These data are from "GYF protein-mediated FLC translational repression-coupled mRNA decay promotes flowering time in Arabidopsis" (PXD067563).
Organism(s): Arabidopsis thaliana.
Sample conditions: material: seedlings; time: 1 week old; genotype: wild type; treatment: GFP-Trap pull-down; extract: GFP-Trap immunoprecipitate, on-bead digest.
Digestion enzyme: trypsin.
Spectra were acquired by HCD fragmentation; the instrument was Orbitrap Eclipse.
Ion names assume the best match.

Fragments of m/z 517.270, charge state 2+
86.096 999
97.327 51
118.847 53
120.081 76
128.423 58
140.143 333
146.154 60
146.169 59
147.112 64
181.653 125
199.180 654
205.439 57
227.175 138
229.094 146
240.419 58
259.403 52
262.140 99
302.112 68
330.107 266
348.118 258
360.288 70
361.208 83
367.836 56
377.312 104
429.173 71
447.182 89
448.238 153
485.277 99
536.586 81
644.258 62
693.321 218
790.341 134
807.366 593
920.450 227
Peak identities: 86.096 is immonium L/I | 147.112 is y1 | 199.180 is a2 | 227.175 is b2 | 229.094 is int(NN) | 262.140 is y2 | 361.208 is y3 | 448.238 is y4 | 693.321 is y6 | 790.341 is y7-NH3 | 807.366 is y7 | 920.450 is y8
Sequence: LLNNMSVDK
How sure: almost certain, 99%
Other contenders: -
Elemental formula: C43H76N12O15S
Calculated mass: 1032.5274 Da
Backbone bonds with an ion: 7 of 8
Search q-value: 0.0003